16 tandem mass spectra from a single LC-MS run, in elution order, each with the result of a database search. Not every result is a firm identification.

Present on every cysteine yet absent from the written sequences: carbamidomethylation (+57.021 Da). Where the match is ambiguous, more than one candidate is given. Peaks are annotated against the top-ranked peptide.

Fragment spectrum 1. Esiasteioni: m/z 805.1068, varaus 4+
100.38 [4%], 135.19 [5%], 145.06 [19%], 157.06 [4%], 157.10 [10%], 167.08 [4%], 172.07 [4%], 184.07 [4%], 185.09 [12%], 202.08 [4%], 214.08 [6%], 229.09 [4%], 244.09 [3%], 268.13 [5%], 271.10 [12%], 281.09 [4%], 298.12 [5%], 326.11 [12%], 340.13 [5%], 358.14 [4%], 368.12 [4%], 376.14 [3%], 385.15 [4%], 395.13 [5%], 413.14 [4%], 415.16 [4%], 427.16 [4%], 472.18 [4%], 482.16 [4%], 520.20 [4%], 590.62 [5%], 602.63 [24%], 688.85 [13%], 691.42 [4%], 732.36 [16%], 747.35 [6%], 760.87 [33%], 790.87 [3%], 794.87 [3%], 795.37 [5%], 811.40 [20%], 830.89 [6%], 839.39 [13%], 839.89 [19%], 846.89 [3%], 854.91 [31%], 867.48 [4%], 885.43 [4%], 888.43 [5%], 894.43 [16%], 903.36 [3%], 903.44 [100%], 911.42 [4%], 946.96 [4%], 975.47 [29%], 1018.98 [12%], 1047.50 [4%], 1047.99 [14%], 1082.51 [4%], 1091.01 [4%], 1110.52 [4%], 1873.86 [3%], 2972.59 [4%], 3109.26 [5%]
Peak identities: [(688.85, "y14^2+"), (732.36, "y15^2+ +S"), (760.87, "y16^2+ +G"), (811.40, "y17^2+ +T"), (854.91, "y18^2+ +S"), (903.44, "y19^2+ +P"), (602.63, "y19^3+"), (946.96, "y20^2+ +S"), (975.47, "y21^2+ +G"), (1018.98, "y22^2+ +S"), (1047.50, "y23^2+ +G"), (1091.01, "y24^2+ +S"), (172.07, "b3 +GGG"), (229.09, "b4 +G"), (867.48, "y8-NH3"), (894.43, "y19-H2O^2+"), (1082.51, "y24-NH3^2+"), (1110.52, "y25-H2O^2+"), (326.11, "b5-NH3"), (413.14, "b6-NH3"), (145.06, "internal-SG"), (157.10, "internal-SP-CO"), (167.08, "internal-SP-H2O"), (184.07, "internal-NS-H2O"), (185.09, "internal-SP"), (202.08, "internal-NS"), (376.14, "internal-NSSS"), (1047.99, "y23^2+ isotope")]
Rank 1: GGGGNSSSSGSGSGSGSGSPSTGSSGSSSSPGARREAK via the M+1 peak
Reliability: probable

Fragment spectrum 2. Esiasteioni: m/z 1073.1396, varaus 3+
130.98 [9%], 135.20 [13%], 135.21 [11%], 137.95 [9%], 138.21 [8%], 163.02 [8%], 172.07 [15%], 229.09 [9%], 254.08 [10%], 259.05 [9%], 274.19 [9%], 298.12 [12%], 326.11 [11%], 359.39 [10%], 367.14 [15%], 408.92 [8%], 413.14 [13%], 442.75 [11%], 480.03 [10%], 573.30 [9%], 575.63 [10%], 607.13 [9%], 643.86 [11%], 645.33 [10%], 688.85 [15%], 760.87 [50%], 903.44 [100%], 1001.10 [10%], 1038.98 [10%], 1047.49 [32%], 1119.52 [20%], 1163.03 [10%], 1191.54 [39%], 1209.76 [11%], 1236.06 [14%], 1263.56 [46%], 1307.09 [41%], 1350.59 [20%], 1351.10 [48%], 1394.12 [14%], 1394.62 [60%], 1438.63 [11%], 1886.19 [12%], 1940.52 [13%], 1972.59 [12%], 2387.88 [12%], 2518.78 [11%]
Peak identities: [(442.75, "y8^2+"), (573.30, "y11^2+ +SSS"), (645.33, "y13^2+ +GS"), (688.85, "y14^2+ +S"), (760.87, "y16^2+ +GS"), (903.44, "y19^2+ +PST"), (1047.49, "y23^2+"), (1119.52, "y25^2+ +GS"), (1163.03, "y26^2+ +S"), (1191.54, "y27^2+ +G"), (1263.56, "y29^2+ +GS"), (1307.09, "y30^2+ +S"), (1350.59, "y31^2+ +S"), (1394.12, "y32^2+ +S"), (172.07, "b3 +GGG"), (229.09, "b4 +G"), (1038.98, "y23-NH3^2+"), (326.11, "b5-NH3"), (413.14, "b6-NH3"), (1351.10, "y31^2+ isotope"), (1394.62, "y32^2+ isotope")]
Rank 1: GGGGNSSSSGSGSGSGSGSPSTGSSGSSSSPGARREAK via the M+1 peak
Reliability: probable

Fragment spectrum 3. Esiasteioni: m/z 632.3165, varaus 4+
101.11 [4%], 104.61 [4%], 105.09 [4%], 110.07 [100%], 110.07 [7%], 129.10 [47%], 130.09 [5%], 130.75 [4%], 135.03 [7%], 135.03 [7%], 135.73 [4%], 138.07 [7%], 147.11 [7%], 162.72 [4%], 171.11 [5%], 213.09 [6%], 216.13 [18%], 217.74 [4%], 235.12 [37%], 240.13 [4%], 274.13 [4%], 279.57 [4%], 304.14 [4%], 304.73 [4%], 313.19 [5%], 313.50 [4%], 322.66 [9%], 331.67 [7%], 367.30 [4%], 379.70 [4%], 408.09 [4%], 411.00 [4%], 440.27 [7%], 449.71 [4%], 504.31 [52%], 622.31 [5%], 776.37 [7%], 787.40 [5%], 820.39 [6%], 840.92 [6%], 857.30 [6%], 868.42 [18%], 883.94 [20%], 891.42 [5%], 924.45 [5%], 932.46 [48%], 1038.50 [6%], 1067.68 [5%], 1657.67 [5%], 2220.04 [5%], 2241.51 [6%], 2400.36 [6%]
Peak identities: [(147.11, "y1 +K"), (504.31, "y8^2+"), (883.94, "y15^2+"), (932.46, "y16^2+ +P"), (1038.50, "y18^2+ +PD"), (235.12, "b2 +HP"), (331.67, "b6^2+"), (129.10, "y1-H2O"), (130.09, "y1-NH3"), (304.14, "b3-H2O"), (322.66, "b6-H2O^2+"), (213.09, "internal-PD"), (216.13, "internal-SK"), (313.19, "internal-PSK"), (101.11, "immonium K"), (110.07, "immonium H")]
Rank 1: HPSKPDPSGECNPDLRLRGHQK via the M+1 peak
Reliability: probable

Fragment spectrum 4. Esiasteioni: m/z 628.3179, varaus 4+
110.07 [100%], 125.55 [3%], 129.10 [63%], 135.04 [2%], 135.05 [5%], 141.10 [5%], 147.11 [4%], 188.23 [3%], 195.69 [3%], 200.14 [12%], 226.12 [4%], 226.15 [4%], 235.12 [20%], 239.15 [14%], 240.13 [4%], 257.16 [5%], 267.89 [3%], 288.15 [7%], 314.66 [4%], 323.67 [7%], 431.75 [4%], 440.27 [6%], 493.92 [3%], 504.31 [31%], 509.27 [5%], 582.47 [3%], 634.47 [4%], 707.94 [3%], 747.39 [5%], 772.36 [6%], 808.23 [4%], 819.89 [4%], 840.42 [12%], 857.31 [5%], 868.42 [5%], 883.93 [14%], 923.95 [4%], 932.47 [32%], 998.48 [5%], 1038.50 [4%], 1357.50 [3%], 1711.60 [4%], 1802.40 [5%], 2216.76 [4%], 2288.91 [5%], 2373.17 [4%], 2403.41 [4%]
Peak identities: [(147.11, "y1 +K"), (504.31, "y8^2+"), (747.39, "y12^2+"), (840.42, "y14^2+ +GE"), (883.93, "y15^2+ +S"), (932.47, "y16^2+ +P"), (1038.50, "y18^2+ +PD"), (235.12, "b2 +HP"), (323.67, "b6^2+"), (129.10, "y1-H2O"), (257.16, "y2-H2O"), (923.95, "y16-NH3^2+"), (288.15, "b3-H2O"), (314.66, "b6-H2O^2+"), (998.48, "b10-H2O"), (200.14, "internal-AK"), (226.15, "internal-KP"), (509.27, "internal-PAKPD"), (110.07, "immonium H")]
Rank 1: HPAKPDPSGECNPDLRLRGHQK via the M+1 peak
Reliability: probable

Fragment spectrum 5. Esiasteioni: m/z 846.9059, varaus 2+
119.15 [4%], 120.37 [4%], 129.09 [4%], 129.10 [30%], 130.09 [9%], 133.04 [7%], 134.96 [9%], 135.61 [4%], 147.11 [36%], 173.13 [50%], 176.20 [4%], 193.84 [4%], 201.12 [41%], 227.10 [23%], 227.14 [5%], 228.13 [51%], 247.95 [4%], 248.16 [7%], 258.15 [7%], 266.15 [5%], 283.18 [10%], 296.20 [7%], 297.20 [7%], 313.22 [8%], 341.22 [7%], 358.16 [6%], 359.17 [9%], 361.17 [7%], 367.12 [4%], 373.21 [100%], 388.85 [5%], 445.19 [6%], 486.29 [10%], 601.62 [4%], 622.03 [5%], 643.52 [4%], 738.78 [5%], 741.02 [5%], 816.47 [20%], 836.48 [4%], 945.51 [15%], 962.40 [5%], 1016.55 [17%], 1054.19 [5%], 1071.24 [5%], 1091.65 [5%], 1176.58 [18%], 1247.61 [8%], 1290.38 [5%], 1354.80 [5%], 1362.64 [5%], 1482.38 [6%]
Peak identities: [(147.11, "y1 +K"), (248.16, "y2 +T"), (816.47, "y7"), (945.51, "y8 +E"), (1016.55, "y9 +A"), (1176.58, "y10 +C"), (1247.61, "y11 +A"), (1362.64, "y12 +D"), (201.12, "b2 +SL"), (445.19, "b4 +ED"), (129.10, "y1-H2O"), (130.09, "y1-NH3"), (173.13, "a2"), (358.16, "internal-LED"), (133.04, "immonium C(cam)")]
Rank 1: SLEDACAEAQRVNTK via the M+1 peak
Reliability: secure

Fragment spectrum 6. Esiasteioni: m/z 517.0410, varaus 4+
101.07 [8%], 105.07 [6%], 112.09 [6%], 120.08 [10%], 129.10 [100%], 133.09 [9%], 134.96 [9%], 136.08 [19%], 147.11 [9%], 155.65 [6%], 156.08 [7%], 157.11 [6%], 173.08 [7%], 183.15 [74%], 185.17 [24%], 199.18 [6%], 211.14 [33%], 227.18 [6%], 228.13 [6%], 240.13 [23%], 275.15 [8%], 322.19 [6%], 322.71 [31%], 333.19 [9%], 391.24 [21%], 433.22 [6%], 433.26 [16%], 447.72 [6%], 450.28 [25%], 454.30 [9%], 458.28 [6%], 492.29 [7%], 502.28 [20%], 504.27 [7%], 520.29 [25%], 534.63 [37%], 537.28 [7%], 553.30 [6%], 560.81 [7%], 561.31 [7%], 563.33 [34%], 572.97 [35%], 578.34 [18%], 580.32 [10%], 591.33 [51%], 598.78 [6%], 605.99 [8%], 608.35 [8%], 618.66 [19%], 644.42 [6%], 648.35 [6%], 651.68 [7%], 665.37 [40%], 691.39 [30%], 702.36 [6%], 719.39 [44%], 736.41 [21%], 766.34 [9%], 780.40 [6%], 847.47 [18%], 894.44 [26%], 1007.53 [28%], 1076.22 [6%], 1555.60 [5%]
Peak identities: [(147.11, "y1 +K"), (450.28, "y3 +FR"), (578.34, "y4 +Q"), (665.37, "y5 +S"), (333.19, "y5^2+"), (780.40, "y6 +D"), (894.44, "y7 +N"), (447.72, "y7^2+"), (1007.53, "y8 +L"), (504.27, "y8^2+"), (560.81, "y9^2+ +L"), (433.26, "b3 +RYL"), (520.29, "b4 +S"), (591.33, "b5 +A"), (719.39, "b6 +Q"), (847.47, "b7 +K"), (129.10, "y1-H2O"), (561.31, "y4-NH3"), (648.35, "y5-NH3"), (502.28, "b4-H2O"), (702.36, "b6-NH3"), (691.39, "b12-H2O^2+"), (492.29, "a4"), (563.33, "a5"), (553.30, "internal-PLLND"), (101.07, "immonium Q"), (112.09, "immonium R-NH3"), (120.08, "immonium F"), (136.08, "immonium Y")]
Rank 1: RYLSAQKPLLNDSQFRK via the M+1 peak
Reliability: secure

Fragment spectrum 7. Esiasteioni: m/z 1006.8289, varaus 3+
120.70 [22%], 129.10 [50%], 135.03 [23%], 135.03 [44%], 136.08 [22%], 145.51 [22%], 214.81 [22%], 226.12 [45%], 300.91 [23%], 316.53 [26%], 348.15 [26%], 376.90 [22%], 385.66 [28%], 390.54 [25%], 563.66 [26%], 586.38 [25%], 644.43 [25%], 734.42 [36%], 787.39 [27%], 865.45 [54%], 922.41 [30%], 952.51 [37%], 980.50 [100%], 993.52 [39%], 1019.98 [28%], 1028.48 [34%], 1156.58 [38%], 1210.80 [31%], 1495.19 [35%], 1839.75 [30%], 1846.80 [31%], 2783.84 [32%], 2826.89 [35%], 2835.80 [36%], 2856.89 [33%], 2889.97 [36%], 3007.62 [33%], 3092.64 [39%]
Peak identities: [(734.42, "y7"), (865.45, "y8 +M"), (993.52, "y9 +Q"), (1156.58, "y10 +Y"), (980.50, "b9"), (129.10, "y1-H2O"), (952.51, "a9"), (136.08, "immonium Y")]
Rank 1: KTTTYTQGVPQNQGDLEYQMSTTARAK via the M+1 peak
Reliability: uncertain
Other contenders: KTTTYTQGVPQN[+0.9840]QGDLEYQMSTTARAK - outside chance
A deamidated peptide is hard to tell from a heavier isotope of the unmodified one.

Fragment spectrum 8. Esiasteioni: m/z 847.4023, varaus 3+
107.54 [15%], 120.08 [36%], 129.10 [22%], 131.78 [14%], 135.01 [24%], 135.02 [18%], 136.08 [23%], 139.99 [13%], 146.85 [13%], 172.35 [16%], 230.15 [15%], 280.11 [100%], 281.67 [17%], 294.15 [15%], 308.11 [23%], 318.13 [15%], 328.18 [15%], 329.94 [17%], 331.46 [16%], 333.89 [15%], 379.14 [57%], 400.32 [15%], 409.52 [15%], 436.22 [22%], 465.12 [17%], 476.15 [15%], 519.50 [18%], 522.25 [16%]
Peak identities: [(294.15, "y2 +M[+15.9949]K"), (436.22, "y4 +AA"), (308.11, "b2 +CF"), (379.14, "b3 +A"), (129.10, "y1-H2O"), (230.15, "y2-CH4SO"), (280.11, "a2"), (120.08, "immonium F"), (136.08, "immonium Y")]
Rank 1: CFALYRQAYTANNSSQVQAAM[+15.9949]K via the M+2 peak
Reliability: uncertain

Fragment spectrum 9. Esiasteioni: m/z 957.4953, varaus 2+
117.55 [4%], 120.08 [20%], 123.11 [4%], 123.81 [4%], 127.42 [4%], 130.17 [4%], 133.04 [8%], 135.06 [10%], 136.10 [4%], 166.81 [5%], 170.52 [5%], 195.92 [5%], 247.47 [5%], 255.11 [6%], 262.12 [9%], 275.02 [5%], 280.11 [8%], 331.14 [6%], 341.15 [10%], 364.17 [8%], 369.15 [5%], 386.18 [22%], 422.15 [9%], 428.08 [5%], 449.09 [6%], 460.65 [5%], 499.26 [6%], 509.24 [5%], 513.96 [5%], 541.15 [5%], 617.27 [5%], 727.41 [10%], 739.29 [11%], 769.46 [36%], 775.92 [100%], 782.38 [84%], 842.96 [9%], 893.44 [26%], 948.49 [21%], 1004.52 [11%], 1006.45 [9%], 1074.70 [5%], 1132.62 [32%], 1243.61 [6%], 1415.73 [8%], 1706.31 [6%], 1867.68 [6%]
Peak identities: [(364.17, "y3 +GCK"), (1132.62, "y10"), (1415.73, "y13 +PAD"), (842.96, "y15^2+ +RI"), (386.18, "b4"), (499.26, "b5 +I"), (782.38, "b8 +PAD"), (775.92, "b15^2+"), (369.15, "b4-NH3"), (948.49, "p-H2O^2+"), (133.04, "immonium C(cam)")]
Rank 1: GGDRIPADLRIISAN[+0.9840]GCK
Reliability: favoured

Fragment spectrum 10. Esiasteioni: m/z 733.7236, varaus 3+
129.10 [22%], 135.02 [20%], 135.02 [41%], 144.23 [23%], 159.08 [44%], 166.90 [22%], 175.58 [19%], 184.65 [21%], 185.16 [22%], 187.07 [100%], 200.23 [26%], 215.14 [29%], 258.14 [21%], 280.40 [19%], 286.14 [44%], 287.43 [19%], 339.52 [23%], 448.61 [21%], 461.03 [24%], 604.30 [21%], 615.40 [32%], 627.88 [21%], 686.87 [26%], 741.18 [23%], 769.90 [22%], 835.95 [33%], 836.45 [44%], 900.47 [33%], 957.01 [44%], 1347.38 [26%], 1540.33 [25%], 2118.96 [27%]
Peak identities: [(615.40, "y5"), (686.87, "y12^2+"), (835.95, "y15^2+ +LNA"), (900.47, "y16^2+ +E"), (957.01, "y17^2+ +L"), (187.07, "b2 +DA"), (286.14, "b3 +V"), (129.10, "y1-H2O"), (159.08, "a2"), (258.14, "a3"), (836.45, "y15^2+ isotope")]
Rank 1: DAVLELNASNDRGIDVVRNK via the M+1 peak
Reliability: probable

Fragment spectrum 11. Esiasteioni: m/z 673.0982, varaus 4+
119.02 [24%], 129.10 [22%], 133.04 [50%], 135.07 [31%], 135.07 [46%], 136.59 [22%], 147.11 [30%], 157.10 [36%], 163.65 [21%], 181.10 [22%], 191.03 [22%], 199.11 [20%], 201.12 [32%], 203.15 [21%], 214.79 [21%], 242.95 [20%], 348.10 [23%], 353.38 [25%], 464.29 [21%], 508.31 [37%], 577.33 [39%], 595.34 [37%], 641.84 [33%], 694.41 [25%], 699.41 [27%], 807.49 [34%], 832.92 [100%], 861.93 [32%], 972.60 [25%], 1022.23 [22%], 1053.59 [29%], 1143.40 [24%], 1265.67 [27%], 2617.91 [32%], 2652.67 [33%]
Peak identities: [(147.11, "y1 +K"), (1053.59, "y9"), (641.84, "y12^2+ +GGD"), (832.92, "y16^2+"), (595.34, "b6"), (694.41, "b7 +V"), (807.49, "b8 +I"), (129.10, "y1-H2O"), (577.33, "b6-H2O"), (157.10, "a2"), (508.31, "internal-PPTVL"), (133.04, "immonium C(cam)")]
Rank 1: SPPTVLVICGPGNNGGDGLVCARHLK via the M+1 peak
Reliability: probable

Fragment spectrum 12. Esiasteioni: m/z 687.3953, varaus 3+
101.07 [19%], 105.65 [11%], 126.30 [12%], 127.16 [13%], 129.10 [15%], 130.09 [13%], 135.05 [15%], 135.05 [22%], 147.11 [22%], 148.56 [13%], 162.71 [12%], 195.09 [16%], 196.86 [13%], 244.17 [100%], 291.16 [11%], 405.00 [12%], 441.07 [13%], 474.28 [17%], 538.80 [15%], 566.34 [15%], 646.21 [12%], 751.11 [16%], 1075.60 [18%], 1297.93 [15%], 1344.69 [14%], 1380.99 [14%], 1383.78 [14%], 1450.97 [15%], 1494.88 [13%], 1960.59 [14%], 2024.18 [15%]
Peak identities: [(147.11, "y1 +K"), (244.17, "y2 +P"), (195.09, "b2 +GH"), (474.28, "b9^2+"), (1075.60, "b10 +Q"), (129.10, "y1-H2O"), (130.09, "y1-NH3"), (101.07, "immonium Q")]
Rank 1: GHGIRLLEAQIATGGIIDPK via the M+1 peak
Reliability: probable

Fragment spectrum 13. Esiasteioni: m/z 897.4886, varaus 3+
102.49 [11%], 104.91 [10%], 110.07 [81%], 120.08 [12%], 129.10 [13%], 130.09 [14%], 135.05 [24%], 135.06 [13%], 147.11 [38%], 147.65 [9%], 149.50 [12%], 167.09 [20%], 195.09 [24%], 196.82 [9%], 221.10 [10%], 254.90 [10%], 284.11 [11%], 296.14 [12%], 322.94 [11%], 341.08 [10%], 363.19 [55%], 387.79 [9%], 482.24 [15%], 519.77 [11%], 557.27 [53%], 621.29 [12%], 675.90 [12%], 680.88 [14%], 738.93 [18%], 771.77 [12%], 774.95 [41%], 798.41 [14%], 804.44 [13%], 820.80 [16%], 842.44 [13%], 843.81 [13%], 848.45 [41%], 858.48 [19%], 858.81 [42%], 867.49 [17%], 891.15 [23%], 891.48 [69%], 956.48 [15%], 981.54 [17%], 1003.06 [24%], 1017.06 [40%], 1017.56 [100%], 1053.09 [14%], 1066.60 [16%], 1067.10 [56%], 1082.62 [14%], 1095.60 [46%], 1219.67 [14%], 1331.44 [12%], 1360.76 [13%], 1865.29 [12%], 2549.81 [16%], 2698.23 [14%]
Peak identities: [(147.11, "y1 +K"), (363.19, "y3 +TD"), (557.27, "y5 +GH"), (798.41, "y8 +AAV"), (956.48, "y10 +GT"), (519.77, "b9^2+"), (738.93, "b13^2+"), (981.54, "b19^2+"), (1017.06, "b20^2+ +A"), (1066.60, "b21^2+ +V"), (129.10, "y1-H2O"), (130.09, "y1-NH3"), (482.24, "y4-H2O"), (1360.76, "b12-NH3"), (680.88, "b12-NH3^2+"), (858.48, "b16-NH3^2+"), (891.15, "p-NH3^3+"), (296.14, "internal-GHT"), (110.07, "immonium H"), (891.48, "p-NH3^3+ isotope"), (1017.56, "b20^2+ isotope"), (1067.10, "b21^2+ isotope")]
Rank 1: DDVERGRLPLLLVANAGTAAVGHTDK via the M+2 peak
Reliability: probable

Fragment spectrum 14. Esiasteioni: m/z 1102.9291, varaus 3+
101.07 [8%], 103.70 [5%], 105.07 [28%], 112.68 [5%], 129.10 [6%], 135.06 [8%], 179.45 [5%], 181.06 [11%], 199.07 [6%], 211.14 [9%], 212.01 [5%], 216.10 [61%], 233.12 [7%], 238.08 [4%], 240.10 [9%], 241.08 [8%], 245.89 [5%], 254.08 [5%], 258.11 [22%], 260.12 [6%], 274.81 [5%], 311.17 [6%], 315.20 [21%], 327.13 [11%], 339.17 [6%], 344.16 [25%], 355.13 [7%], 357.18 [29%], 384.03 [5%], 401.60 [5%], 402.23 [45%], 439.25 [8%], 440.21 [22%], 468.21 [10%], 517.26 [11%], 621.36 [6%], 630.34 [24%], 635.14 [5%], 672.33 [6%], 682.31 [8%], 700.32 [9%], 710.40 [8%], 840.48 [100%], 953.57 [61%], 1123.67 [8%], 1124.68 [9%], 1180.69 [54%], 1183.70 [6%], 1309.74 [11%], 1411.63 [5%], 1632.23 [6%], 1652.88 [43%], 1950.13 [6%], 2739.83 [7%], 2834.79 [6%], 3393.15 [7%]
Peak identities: [(710.40, "y12^2+"), (840.48, "y14^2+ +FI"), (953.57, "y16^2+ +LL"), (1309.74, "y23^2+"), (1652.88, "p^2+"), (339.17, "internal-VQE-H2O"), (357.18, "internal-VQE"), (101.07, "immonium Q")]
Rank 1: EAVQCVQELASPSLLFIFVRLGIESTLER via the M+2 peak
Reliability: outside chance
Other contenders: QASGRPHGPHGLFLRYGVEALTLRGINSFR - outside chance
Another sequence also explains some of the peaks.

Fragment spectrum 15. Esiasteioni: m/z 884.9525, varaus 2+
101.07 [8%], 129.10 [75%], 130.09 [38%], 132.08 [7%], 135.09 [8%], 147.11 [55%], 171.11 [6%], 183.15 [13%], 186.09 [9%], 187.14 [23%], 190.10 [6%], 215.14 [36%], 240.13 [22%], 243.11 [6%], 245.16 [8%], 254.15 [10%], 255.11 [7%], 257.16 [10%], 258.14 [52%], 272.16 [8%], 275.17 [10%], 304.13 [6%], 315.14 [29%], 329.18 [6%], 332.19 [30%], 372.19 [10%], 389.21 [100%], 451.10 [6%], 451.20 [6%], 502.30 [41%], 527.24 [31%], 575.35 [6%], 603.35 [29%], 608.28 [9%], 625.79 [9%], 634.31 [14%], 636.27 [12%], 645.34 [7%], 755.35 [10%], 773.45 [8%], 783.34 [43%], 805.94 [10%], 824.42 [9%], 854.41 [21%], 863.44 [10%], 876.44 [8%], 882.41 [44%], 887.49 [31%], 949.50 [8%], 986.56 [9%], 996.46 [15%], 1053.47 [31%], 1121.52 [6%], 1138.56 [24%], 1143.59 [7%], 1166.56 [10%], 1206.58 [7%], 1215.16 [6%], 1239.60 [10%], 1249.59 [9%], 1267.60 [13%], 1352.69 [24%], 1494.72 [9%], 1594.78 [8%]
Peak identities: [(147.11, "y1 +K"), (275.17, "y2 +Q"), (332.19, "y3 +G"), (389.21, "y4 +G"), (502.30, "y5 +L"), (603.35, "y6 +T"), (773.45, "y8 +GL"), (887.49, "y9 +N"), (986.56, "y10 +V"), (805.94, "y15^2+"), (315.14, "b2 +[+43.0058]-DR"), (636.27, "b5 +SSF"), (783.34, "b6 +F"), (882.41, "b7 +V"), (996.46, "b8 +N"), (1053.47, "b9 +G"), (527.24, "b9^2+"), (1166.56, "b10 +L"), (1267.60, "b11 +T"), (634.31, "b11^2+"), (1494.72, "b14 +LGG"), (129.10, "y1-H2O"), (130.09, "y1-NH3"), (257.16, "y2-H2O"), (258.14, "y2-NH3"), (372.19, "y4-NH3"), (1249.59, "b11-H2O"), (625.79, "b11-NH3^2+"), (608.28, "a5"), (755.35, "a6"), (854.41, "a7"), (1138.56, "a10"), (1239.60, "a11"), (876.44, "p-NH3^2+"), (171.11, "internal-GL"), (186.09, "internal-GQ"), (187.14, "internal-LT-CO"), (215.14, "internal-LT"), (243.11, "internal-GGQ"), (254.15, "internal-GLT-H2O"), (272.16, "internal-GLT"), (329.18, "internal-TLGG"), (101.07, "immonium Q")]
Rank 1: [+43.0058]-DRSSFFVNGLTLGGQK
Reliability: favoured

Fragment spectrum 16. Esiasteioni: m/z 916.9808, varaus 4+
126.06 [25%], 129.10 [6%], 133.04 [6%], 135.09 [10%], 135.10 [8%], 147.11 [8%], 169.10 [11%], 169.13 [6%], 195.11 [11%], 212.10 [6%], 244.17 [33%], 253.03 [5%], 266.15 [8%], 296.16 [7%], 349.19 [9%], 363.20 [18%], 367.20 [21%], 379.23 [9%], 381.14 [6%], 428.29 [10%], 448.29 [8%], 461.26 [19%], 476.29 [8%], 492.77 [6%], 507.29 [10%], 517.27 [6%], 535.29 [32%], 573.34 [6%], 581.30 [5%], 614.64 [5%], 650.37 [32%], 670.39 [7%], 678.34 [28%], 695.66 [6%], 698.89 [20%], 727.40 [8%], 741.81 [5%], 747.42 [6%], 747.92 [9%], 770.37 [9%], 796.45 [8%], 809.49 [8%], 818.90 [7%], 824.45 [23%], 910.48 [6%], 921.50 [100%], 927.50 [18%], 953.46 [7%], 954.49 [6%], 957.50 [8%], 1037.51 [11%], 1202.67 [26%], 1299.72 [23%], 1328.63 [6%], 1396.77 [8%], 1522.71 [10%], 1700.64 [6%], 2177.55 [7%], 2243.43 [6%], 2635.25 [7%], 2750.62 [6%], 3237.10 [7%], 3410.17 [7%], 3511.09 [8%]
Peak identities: [(147.11, "y1 +K"), (244.17, "y2 +P"), (727.40, "y7"), (824.45, "y8 +P"), (921.50, "y9 +P"), (461.26, "y9^2+"), (1202.67, "y12 +PAL"), (1299.72, "y13 +P"), (650.37, "y13^2+"), (1396.77, "y14 +P"), (698.89, "y14^2+"), (747.42, "y15^2+ +P"), (927.50, "b8"), (492.77, "b9^2+ +G"), (1328.63, "b12 +PCS"), (770.37, "b14^2+ +PN"), (818.90, "b15^2+ +P"), (953.46, "b18^2+ +PTA"), (1037.51, "b20^2+ +PA"), (129.10, "y1-H2O"), (910.48, "b8-NH3"), (1522.71, "b14-NH3"), (169.10, "internal-AP"), (195.11, "internal-PP"), (212.10, "internal-PN"), (266.15, "internal-PAP"), (296.16, "internal-PPT"), (363.20, "internal-PAPP"), (367.20, "internal-PPTA"), (379.23, "internal-PPAL"), (476.29, "internal-PPPAL"), (535.29, "internal-PPTAPA"), (573.34, "internal-PPPPAL"), (133.04, "immonium C(cam)"), (747.92, "y15^2+ isotope")]
Rank 1: QGPLRDLFGPCSPNPPTAPAPPPPPALPPPLSGEPK via the M+1 peak
Reliability: probable

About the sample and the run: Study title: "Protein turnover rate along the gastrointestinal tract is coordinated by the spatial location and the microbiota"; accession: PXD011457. The specimen is from Mus musculus. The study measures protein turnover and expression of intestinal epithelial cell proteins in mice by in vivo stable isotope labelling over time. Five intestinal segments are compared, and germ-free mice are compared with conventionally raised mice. The sample: fraction: SAX fraction pH 11. Protease: trypsin. For these spectra the fragmentation method was HCD.